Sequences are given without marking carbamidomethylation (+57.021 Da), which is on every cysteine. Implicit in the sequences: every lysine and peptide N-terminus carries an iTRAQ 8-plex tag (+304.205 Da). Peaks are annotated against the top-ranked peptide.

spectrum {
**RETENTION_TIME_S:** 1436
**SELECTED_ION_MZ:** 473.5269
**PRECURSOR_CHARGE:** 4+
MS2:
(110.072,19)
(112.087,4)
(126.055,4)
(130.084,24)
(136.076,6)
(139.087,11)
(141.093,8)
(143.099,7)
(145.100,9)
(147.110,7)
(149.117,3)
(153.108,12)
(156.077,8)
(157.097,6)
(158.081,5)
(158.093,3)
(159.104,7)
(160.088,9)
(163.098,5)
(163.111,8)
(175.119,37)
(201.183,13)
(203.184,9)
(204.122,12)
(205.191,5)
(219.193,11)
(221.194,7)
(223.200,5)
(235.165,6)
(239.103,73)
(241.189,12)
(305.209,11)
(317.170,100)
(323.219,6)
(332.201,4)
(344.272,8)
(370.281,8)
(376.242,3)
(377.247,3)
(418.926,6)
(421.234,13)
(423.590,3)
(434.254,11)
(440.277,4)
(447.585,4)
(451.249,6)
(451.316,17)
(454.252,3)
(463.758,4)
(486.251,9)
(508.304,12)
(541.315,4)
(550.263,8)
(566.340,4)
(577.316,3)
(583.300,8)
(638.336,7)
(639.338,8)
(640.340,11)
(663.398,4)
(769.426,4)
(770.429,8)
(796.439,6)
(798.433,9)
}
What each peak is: Imm-Y 136.076 | cleaved tag 305.209 | y3++ 332.201 | a1+ 440.277 | y1+ 451.316 | b3++ 508.304 | y2+ 566.340 | b2+ 583.300 | y3+ 663.398
Putative peptide: YDKVNPDK
Assignment confidence: tentative
Alternatives: -
Neutral mass: 1890.078 Da

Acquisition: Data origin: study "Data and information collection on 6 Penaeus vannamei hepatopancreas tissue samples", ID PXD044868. Sample from Penaeus vannamei. Digestion protease: trypsin. The measurements were made on Q Exactive HF.